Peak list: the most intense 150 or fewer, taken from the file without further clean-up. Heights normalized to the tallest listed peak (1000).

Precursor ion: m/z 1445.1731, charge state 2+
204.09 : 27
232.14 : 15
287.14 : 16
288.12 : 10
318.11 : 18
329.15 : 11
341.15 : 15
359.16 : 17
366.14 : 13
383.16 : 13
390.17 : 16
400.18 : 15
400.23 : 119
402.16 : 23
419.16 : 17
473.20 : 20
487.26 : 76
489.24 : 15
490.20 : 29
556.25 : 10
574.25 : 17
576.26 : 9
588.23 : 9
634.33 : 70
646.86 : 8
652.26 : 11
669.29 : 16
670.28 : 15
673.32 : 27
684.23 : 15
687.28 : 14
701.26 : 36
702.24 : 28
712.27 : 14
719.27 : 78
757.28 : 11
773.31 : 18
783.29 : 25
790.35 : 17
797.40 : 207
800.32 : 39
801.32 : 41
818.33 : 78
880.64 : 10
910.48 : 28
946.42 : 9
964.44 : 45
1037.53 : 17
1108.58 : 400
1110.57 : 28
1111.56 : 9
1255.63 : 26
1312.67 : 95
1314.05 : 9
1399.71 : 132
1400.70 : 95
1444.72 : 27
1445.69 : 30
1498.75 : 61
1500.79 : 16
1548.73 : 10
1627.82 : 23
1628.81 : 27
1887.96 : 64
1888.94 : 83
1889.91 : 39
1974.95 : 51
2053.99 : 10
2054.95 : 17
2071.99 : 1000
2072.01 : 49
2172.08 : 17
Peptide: MDATANDVPSPYEVSGFPTIYFSPAGR
Certainty: very strong, 99%
Mods: none
Formula: C130H189N31O42S
Calculated mass: 2888.3327 Da
Mass error: -0.4 ppm
Share of listed intensity explained: 51%
Bond coverage: 18 of 26
Protein: Protein disulfide-isomerase (pdia3, A0A8M1NXI0)
Residues: 424-450
Species: Danio rerio
Residues the ladder does not order: M1-A3, N6-D7, S10-Y12, P18-T19, P24-A25, G26-R27
Fragment ions: 232.14 y2, 287.14 internal TAN, 318.11 b3, 329.15 internal NDV, 359.16 internal DATA, 390.17 internal PYE, 400.23 y4, 402.16 internal TAND, 419.16 b4, 487.26 y5, 489.24 internal PYEV, 490.20 b5, 574.25 internal PSPYE, 634.33 y6, 673.32 internal PSPYEV, 701.26 b7-H2O, 702.24 b7-NH3, 719.27 b7, 790.35 a8, 797.40 y7, 800.32 b8-H2O, 801.32 b8-NH3, 818.33 b8, 910.48 y8, 1108.58 y10, 1255.63 y11, 1312.67 y12, 1399.71 y13, 1498.75 y14, 1627.82 y15, 1974.95 y18, 2053.99 y19-H2O, 2072.01 y19

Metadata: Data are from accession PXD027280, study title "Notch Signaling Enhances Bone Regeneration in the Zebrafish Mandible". Sample from Danio rerio. Protease used: trypsin. Recorded on Q Exactive HF. Fragment peaks have been charge-reduced to 1+ wherever their charge could be determined.